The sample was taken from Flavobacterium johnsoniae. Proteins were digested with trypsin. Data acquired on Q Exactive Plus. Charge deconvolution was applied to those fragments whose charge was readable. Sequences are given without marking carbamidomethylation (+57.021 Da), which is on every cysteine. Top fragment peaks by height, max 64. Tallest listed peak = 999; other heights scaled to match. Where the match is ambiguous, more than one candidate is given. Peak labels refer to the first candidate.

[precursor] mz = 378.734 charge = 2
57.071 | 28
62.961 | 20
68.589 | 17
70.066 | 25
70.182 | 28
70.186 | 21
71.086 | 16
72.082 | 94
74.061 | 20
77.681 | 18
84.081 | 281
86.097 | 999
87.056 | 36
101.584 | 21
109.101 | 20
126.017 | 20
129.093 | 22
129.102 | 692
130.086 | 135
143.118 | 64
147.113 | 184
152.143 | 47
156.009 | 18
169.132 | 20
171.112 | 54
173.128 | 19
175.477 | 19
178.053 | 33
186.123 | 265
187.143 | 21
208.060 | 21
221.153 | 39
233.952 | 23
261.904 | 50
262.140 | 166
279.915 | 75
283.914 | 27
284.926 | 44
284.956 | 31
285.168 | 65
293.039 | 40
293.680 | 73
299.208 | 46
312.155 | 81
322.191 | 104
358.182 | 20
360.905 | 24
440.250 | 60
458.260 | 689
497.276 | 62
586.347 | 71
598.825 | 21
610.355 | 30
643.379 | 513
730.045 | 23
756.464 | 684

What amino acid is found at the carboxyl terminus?
It is lysine (K).

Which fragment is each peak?
- y1 +K, 147.113
- y2 +D, 262.140
- y4 +PV, 458.260
- y5 +K, 586.347
- y5^2, 293.680
- y6 +G, 643.379
- y6^2, 322.191
- b2 +LG, 171.112
- b3 +K, 299.208
- b6 +PVD, 610.355
- y1-H2O, 129.102
- y1-NH3, 130.086
- y4-H2O, 440.250
- y5-NH3^2, 285.168
- a2, 143.118
- p, 756.464
- internal GK, 186.123
- internal PVD, 312.155
- P immonium, 70.066
- V immonium, 72.082
- K-NH3 immonium, 84.081
- L/I immonium, 86.097

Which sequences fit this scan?
LGKPVDK, probability 95%

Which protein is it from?
Endothelin-converting enzyme/putative endopeptidase (SAMN05444388_108136, A0A1M5RHI3), residues 476 to 482.

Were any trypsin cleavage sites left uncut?
None present.